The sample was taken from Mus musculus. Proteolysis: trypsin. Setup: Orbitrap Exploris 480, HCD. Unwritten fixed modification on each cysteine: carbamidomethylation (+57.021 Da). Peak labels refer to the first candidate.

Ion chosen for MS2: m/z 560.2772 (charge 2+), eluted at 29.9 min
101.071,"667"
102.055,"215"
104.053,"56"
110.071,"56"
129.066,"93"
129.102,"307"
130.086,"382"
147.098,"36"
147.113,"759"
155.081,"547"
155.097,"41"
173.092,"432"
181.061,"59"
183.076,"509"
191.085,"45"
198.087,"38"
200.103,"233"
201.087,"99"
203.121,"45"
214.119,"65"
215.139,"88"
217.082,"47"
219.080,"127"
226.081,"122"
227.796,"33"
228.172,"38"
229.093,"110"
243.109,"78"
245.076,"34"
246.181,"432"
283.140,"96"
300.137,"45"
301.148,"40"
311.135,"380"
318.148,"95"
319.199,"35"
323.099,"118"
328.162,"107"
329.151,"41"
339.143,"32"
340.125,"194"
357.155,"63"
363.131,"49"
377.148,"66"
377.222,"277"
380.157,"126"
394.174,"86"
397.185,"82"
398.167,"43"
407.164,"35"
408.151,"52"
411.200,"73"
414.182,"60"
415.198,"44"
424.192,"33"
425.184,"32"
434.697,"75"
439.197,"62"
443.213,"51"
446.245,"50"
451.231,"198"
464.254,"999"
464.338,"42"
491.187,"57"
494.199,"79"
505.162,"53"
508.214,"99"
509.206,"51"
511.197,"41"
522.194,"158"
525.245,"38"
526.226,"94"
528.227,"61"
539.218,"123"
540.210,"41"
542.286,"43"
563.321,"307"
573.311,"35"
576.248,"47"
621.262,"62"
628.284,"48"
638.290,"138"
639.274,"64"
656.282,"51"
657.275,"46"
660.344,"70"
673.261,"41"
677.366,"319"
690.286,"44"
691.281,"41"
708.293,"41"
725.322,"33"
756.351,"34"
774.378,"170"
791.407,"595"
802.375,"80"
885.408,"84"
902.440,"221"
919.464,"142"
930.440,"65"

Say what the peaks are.
147.113 y_1 +K
246.181 y_2 +V
377.222 y_3 +M
464.254 y_4 +S
563.321 y_5 +V
677.366 y_6 +N
791.407 y_7 +N
919.464 y_8 +Q
201.087 b_2 +EA
129.102 y_1-H2O
130.086 y_1-NH3
228.172 y_2-H2O
446.245 y_4-H2O
660.344 y_6-NH3
774.378 y_7-NH3
902.440 y_8-NH3
451.231 y_8-H2O++
183.076 b_2-H2O
311.135 b_3-H2O
539.218 b_5-H2O
540.210 b_5-NH3
638.290 b_6-H2O
639.274 b_6-NH3
725.322 b_7-H2O
102.055 a_1
173.092 a_2
301.148 a_3
191.085 int SM-CO
200.103 int AQ
214.119 int NV
219.080 int SM
229.093 int NN
243.109 int QN
300.137 int VSM-H2O
318.148 int VSM
328.162 int NNV
357.155 int QNN
101.071 immonium Q
104.053 immonium M

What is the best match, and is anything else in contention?
1) EAQNNVSMVK (near certain, 99%)

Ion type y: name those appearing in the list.
y1, y2, y3, y4, y5, y6, y7 and y8.

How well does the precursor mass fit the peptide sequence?
With a calculated m/z of 560.2768, the error comes to +0.7 ppm.

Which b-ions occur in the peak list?
b2.